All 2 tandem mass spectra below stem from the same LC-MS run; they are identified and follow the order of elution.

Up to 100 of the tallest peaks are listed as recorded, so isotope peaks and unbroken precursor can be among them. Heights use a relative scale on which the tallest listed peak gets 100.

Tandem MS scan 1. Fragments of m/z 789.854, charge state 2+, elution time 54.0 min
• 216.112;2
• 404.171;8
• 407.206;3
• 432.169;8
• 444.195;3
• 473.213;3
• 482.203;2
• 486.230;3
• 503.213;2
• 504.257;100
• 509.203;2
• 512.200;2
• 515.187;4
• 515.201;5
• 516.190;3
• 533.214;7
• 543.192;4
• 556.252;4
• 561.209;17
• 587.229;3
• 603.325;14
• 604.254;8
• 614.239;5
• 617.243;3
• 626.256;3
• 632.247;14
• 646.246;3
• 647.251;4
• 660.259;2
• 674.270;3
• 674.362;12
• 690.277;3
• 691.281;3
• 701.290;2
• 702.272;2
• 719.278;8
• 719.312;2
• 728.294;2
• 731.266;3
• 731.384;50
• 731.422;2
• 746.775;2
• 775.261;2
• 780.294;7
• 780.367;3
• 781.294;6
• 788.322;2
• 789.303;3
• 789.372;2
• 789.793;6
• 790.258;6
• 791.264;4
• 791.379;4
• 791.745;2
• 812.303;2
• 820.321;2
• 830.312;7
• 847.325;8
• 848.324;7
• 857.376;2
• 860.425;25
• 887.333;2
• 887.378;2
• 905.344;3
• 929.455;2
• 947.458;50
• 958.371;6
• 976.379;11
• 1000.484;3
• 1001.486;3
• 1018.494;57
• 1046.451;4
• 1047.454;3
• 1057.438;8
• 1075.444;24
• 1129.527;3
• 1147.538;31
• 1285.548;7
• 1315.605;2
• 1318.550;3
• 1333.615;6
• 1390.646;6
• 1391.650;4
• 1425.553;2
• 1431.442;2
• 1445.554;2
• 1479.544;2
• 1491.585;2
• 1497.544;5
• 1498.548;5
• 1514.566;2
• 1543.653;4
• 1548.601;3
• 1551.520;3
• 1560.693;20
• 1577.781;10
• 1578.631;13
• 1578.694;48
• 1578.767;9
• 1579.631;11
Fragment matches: 504.26 y4, 1018.49 y10, 947.46 y9, 731.38 y7, 1578.69 p, 1147.54 y11, 860.43 y8, 1075.44 b11, 561.21 b5, 632.25 b6, 603.33 y5, 674.36 y6, 976.38 b10, 404.17 a4, 604.25 a6, 719.28 b7, 432.17 b4, 1057.44 b11-H2O, 533.21 a5, 830.31 b8-H2O, 958.37 b10-H2O, 1333.62 y12, 1390.65 y13, 614.24 b6-H2O, 1391.65 y13 isotope, 1047.45 a11, 1001.49 y10-H2O isotope, 905.34 b9, 1129.53 y11-H2O, 407.21 y3, 691.28 a7, 1000.48 y10-H2O, 887.33 b9-H2O, 929.46 y9-H2O, 1315.61 y12-H2O
Leading candidate: GMGWEASEGAVPMTR
Confidence in the match: high, 99%
Close rivals: n/a
Matched intensity: 69% | Order taken from the database: G1-M2, M13-R15

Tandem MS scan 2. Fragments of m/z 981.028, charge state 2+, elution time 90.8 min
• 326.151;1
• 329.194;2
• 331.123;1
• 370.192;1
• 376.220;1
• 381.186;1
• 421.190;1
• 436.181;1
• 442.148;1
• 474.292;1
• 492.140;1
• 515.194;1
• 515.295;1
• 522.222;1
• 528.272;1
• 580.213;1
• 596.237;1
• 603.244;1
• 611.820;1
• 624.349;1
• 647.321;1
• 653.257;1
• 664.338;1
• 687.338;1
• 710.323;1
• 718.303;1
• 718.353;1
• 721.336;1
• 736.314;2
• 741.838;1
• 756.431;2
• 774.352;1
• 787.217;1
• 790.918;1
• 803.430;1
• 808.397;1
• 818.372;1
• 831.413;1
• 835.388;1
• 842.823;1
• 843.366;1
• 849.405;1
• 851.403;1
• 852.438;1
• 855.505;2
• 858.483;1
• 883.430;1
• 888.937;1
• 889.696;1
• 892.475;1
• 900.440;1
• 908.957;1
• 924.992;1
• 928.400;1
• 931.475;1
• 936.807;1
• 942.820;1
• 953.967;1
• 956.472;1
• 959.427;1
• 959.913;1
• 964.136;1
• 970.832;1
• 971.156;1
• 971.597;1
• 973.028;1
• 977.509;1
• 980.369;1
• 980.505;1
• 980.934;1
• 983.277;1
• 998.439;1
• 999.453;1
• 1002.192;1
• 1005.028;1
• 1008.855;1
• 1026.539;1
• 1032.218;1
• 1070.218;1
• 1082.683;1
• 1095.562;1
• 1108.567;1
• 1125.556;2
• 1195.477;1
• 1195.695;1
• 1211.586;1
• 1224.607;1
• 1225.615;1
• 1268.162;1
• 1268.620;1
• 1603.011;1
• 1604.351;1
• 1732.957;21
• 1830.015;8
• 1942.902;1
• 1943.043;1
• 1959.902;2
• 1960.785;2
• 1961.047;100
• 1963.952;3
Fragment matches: 1961.05 p, 1732.96 y16, 1830.02 y17, 855.51 y8, 756.43 y7, 329.19 y3, 515.30 y5, 653.26 b6, 326.15 b3, 522.22 PPPDD internal
Leading candidate: MPPPDDLNLLVQLSVPGR
Confidence in the match: fairly high, 90%
Close rivals: n/a
Matched intensity: 73% | Protein: Complement C3-like (LOC109047018, A0A9Q9VMU6) | Residues: 1349-1366 | Order taken from the database: P4-D6, L7-L10, Q12-L13, S14-V15, P16-R18

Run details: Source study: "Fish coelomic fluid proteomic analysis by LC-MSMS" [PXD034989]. Protein cleavage by trypsin. Instrument for these spectra: timsTOF Pro.